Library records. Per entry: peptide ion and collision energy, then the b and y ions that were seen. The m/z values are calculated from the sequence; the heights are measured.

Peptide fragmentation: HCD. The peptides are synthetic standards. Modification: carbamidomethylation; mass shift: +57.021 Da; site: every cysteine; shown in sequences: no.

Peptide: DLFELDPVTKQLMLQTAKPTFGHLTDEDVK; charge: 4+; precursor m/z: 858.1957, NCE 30
147.113|49 "y1"
229.118|100 "b2"
246.181|88 "y2"
361.208|10 "y3"
376.187|51 "b3"
490.251|19 "y4"
505.229|60 "b4"
605.278|10 "y5"
618.313|8 "b5"
679.833|29 "y12^2"
706.325|31 "y6"
743.880|16 "y13^2"
779.399|10 "y14^2"
819.409|21 "y7"
829.923|14 "y15^2"
893.952|12 "y16^2"
899.814|23 "y24^3"
950.494|29 "y17^2"
956.468|17 "y8"
972.511|9 "b17^2"
1016.014|12 "y18^2"
1018.865|9 "y27^3"
1030.509|11 "b9"
1136.586|8 "y20^2"
1261.606|11 "y11"
1286.663|17 "b11"
1358.659|71 "y12"
1362.725|20 "b24^2"
1486.754|8 "y13"

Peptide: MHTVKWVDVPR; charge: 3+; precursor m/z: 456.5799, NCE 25
175.119|5 "y1"
269.107|84 "b2"
272.172|17 "y2"
293.171|4 "y5^2"
370.154|12 "b3"
371.240|37 "y3"
386.211|8 "y6^2"
392.202|17 "b6^2"
441.736|17 "b7^2"
450.259|34 "y7^2"
469.223|7 "b4"
486.267|96 "y4"
499.250|4 "b8^2"
499.793|9 "y8^2"
548.784|2 "b9^2"
550.317|100 "y9^2"
585.336|57 "y5"
597.318|8 "b5"
618.846|47 "y10^2"
771.415|37 "y6"
783.397|4 "b6"
899.510|10 "y7"
998.578|2 "y8"

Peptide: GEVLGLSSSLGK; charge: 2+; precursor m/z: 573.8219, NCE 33
147.113|9 "y1"
187.071|61 "b2"
204.134|14 "y2"
286.140|60 "b3"
317.218|10 "y3"
399.224|3 "b4"
404.250|9 "y4"
431.256|2 "y9^2"
456.245|5 "b5"
480.790|1 "y10^2"
491.282|15 "y5"
569.329|1 "b6"
578.314|36 "y6"
656.361|1 "b7"
691.398|16 "y7"
748.420|100 "y8"
861.504|48 "y9"
960.572|10 "y10"

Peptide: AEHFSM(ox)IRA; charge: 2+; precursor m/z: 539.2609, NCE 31
201.087|4 "b2"
338.146|49 "b3"
439.221|100 "y7^2"
494.737|11 "b8^2"
503.742|15 "y8^2"
572.246|6 "b5"
593.308|43 "y5"
740.376|59 "y6"
877.435|10 "y7"

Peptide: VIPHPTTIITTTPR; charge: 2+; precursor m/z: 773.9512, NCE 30
175.119|6 "y1"
213.160|5 "b2"
447.271|6 "b4"
550.819|5 "y10^2"
619.349|9 "y11^2"
667.875|56 "y12^2"
688.399|4 "y6"
724.417|3 "y13^2"
801.483|3 "y7"
902.531|3 "y8"
1003.578|4 "y9"
1100.631|100 "y10"
1237.690|6 "y11"
1334.743|9 "y12"